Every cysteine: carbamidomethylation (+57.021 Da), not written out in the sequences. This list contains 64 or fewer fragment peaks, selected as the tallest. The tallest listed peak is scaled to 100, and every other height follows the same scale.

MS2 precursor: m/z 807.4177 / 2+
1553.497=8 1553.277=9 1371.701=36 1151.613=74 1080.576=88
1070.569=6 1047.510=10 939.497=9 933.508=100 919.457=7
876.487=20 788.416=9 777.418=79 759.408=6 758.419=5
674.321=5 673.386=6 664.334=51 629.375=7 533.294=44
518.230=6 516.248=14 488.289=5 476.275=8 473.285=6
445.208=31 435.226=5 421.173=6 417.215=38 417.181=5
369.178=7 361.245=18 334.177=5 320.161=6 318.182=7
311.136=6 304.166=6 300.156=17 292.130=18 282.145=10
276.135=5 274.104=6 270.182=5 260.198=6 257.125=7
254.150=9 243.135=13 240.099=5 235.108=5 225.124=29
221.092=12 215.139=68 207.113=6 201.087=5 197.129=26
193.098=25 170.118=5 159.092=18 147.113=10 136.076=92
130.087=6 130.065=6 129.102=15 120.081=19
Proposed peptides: {"EIGYAFGVLMGDTLK": "very strong"}
Modified residues: none; Theoretical neutral mass: 1612.8171 Da; Mass error: +2.3 ppm; Intensity explained: 79%; Cleavages seen: 13 of 14; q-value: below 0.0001; Measured neutral mass: 1612.821 Da; Order not fixed by the main ion series: E1-I2
Labelled peaks:
1553.497=8(none) 1553.277=9(none) 1371.701=36(y13) 1151.613=74(y11) 1080.576=88(y10)
1070.569=6(none) 1047.510=10(none) 939.497=9(none) 933.508=100(y9) 919.457=7(none)
876.487=20(y8) 788.416=9(none) 777.418=79(y7) 759.408=6(y7-18) 758.419=5(none)
674.321=5(none) 673.386=6(none) 664.334=51(y6) 629.375=7(none) 533.294=44(y5)
518.230=6(none) 516.248=14(b5-18) 488.289=5(none) 476.275=8(y4) 473.285=6(none)
445.208=31(b4-18) 435.226=5(none) 421.173=6(none) 417.215=38(none) 417.181=5(internal LMGD)
369.178=7(none) 361.245=18(y3) 334.177=5(internal IGY) 320.161=6(none) 318.182=7(none)
311.136=6(none) 304.166=6(internal FGV) 300.156=17(b3) 292.130=18(internal GYA) 282.145=10(b3-18)
276.135=5(internal AFG) 274.104=6(internal GDT) 270.182=5(internal GVL) 260.198=6(y2) 257.125=7(none)
254.150=9(none) 243.135=13(b2) 240.099=5(none) 235.108=5(internal YA) 225.124=29(b2-18)
221.092=12(internal GY) 215.139=68(a2) 207.113=6(internal YA-28) 201.087=5(none) 197.129=26(none)
193.098=25(internal GY-28) 170.118=5(none) 159.092=18(none) 147.113=10(y1) 136.076=92(imm(Y))
130.087=6(y1-17) 130.065=6(none) 129.102=15(y1-18) 120.081=19(imm(F))

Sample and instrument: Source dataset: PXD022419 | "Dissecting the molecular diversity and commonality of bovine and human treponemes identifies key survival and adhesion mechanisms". Experimental condition: organism: Treponema phagedenis; material: cell pellet. Protease for the digest: trypsin. The measurements were made on Q Exactive.